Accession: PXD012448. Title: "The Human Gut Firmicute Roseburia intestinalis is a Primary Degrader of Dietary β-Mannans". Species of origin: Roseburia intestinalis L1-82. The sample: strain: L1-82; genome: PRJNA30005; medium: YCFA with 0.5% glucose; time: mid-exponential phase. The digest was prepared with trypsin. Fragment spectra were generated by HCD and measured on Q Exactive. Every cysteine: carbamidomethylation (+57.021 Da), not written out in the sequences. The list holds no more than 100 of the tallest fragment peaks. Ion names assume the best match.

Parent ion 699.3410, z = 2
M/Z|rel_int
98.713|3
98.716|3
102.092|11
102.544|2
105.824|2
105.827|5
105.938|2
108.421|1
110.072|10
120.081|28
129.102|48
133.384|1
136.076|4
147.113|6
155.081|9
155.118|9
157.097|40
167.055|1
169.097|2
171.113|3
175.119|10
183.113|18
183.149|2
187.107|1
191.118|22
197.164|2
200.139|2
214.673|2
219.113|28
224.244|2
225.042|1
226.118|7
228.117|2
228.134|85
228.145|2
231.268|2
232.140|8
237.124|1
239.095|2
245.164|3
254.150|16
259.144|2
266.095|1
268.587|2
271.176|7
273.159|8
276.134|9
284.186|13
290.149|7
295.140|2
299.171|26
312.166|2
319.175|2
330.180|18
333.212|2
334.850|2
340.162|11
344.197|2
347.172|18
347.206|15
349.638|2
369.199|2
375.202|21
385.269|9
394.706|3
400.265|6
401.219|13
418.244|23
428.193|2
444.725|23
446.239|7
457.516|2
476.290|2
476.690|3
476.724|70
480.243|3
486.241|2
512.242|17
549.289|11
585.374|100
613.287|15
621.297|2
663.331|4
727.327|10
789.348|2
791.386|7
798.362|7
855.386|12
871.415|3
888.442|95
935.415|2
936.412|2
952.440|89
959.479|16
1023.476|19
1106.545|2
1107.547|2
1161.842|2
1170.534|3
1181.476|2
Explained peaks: 110.07 -> Imm-H | 120.08 -> Imm-F | 129.10 -> a2 | 155.08 -> int. PG | 157.10 -> b2 | 169.10 -> int. AP | 171.11 -> int. VA | 175.12 -> y1 | 191.12 -> int. AF-CO | 200.14 -> a3 | 219.11 -> int. AF | 226.12 -> int. APG | 228.13 -> b3 | 232.14 -> y2 | 290.15 -> int. AFA | 340.16 -> int. PGAN | 347.21 -> a4 | 369.20 -> y3 | 375.20 -> b4 | 418.24 -> a5 | 428.19 -> y8²⁺ | 444.73 -> y9-CH4SO²⁺ | 446.24 -> b5 | 476.72 -> y9²⁺ | 480.24 -> y10-CH4SO²⁺ | 512.24 -> y10²⁺ | 549.29 -> y5-CH4SO | 613.29 -> y5 | 621.30 -> y12²⁺ | 663.33 -> y6-CH4SO | 727.33 -> y6 | 791.39 -> y8-CH4SO | 798.36 -> y7 | 855.39 -> y8 | 888.44 -> y9-CH4SO | 935.42 -> y9-NH3 | 936.41 -> y9-NH3 M+1 | 952.44 -> y9 | 959.48 -> y10-CH4SO | 1023.48 -> y10 | 1106.55 -> y11-CH4SO | 1107.55 -> y11-CH4SO M+1
Suggested sequence: GVAFAPGANPM[+15.9949]HGR
Reliability: 0.99
Mods: oxidation on M11 | Precursor mass error: +0.3 ppm | Cleavages seen: 11 of 13 | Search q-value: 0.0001 | Source protein: Formate acetyltransferase (pflB, C7G8N9) | Protein positions: 635-648 | Precursor neutral mass: 1396.667 Da | Order not fixed by the main ion series: G1-V2, P10-M11